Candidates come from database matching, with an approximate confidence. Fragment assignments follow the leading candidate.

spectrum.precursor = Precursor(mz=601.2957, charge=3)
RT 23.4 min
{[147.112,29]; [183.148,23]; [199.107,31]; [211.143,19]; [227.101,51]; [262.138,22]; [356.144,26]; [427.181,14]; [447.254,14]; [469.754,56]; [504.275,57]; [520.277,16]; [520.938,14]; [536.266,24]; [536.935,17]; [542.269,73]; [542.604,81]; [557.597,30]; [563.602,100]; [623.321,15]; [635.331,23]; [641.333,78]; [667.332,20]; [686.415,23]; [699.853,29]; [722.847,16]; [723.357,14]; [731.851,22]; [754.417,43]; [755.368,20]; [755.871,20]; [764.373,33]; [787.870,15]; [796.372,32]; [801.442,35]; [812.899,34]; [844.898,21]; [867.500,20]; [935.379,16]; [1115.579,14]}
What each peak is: 147.112 y1, 262.138 y2, 447.254 y4, 504.275 y5, 641.333 y6, 754.417 y7, 867.500 y8, 1115.579 y10, 667.332 y12^2, 731.851 y13^2, 796.372 y14^2, 844.898 y15^2, 563.602 y15^3, 211.143 b2, 935.379 b8, 623.321 y6-18, 635.331 y12-64^2, 699.853 y13-64^2, 722.847 y13-18^2, 764.373 y14-64^2, 812.899 y15-64^2, 183.148 a2, 356.144 internal PEE, 427.181 internal PEEA
First choice: IPEEAM(+15.99)TM(+15.99)ILHGGKDK [high]
Mods: oxidation on M6 and oxidation on M8; Precursor mass error: -5.4 ppm; Share of listed intensity explained: 58%; Protein: UvrABC system protein A (Fjoh_4509, A5FBB4); Location: 344-359; Species: Flavobacterium johnsoniae; Order taken from the database: A5-M6, T7-M8, G13-K14

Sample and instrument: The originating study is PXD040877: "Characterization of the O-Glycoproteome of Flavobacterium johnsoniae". Source organism: Flavobacterium johnsoniae UW101. The sample: strain: UW101; material: soluble fraction; extract: SDS-PAGE gel bands, trypsin digest. Proteins were cut into peptides with trypsin. The spectra were recorded on Orbitrap Fusion Lumos.